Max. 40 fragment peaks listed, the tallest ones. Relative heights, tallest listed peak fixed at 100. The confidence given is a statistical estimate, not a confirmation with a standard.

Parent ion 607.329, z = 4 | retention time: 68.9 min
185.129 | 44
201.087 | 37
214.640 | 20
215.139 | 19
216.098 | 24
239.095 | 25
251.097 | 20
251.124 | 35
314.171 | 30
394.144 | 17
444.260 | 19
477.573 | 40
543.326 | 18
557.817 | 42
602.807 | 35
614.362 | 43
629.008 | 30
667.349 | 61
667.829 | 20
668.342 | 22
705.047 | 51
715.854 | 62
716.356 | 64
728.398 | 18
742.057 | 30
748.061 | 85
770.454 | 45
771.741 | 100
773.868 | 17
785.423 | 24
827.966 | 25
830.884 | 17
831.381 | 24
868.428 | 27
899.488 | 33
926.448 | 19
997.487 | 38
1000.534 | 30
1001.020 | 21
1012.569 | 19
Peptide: IAELDTEAKNEKESLVIDRPR
Conf.: probable, 90%
Modified residues: none | Theoretical neutral mass: 2425.2813 Da | Bonds covered: 8 of 20 | Source protein: Chromodomain-helicase-DNA-binding protein 6 (CHD6, Q8TD26)
Marked peaks:
185.129 | 44 "b2"
201.087 | 37 "unknown"
214.640 | 20 "y3²⁺"
215.139 | 19 "unknown"
216.098 | 24 "unknown"
239.095 | 25 "unknown"
251.097 | 20 "unknown"
251.124 | 35 "unknown"
314.171 | 30 "b3"
394.144 | 17 "unknown"
444.260 | 19 "unknown"
477.573 | 40 "unknown"
543.326 | 18 "unknown"
557.817 | 42 "unknown"
602.807 | 35 "unknown"
614.362 | 43 "unknown"
629.008 | 30 "y16³⁺"
667.349 | 61 "y17³⁺"
667.829 | 20 "unknown"
668.342 | 22 "unknown"
705.047 | 51 "y18³⁺"
715.854 | 62 "unknown"
716.356 | 64 "unknown"
728.398 | 18 "y12²⁺"
742.057 | 30 "unknown"
748.061 | 85 "y19³⁺"
770.454 | 45 "unknown"
771.741 | 100 "y20³⁺"
773.868 | 17 "unknown"
785.423 | 24 "unknown"
827.966 | 25 "y14²⁺"
830.884 | 17 "unknown"
831.381 | 24 "unknown"
868.428 | 27 "unknown"
899.488 | 33 "unknown"
926.448 | 19 "unknown"
997.487 | 38 "unknown"
1000.534 | 30 "y17²⁺"
1001.020 | 21 "unknown"
1012.569 | 19 "unknown"

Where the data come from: The origin of the sample is Homo sapiens. Sample details: strain: HEK293T; material: cells. Protease used: trypsin. The fragmentation method was HCD.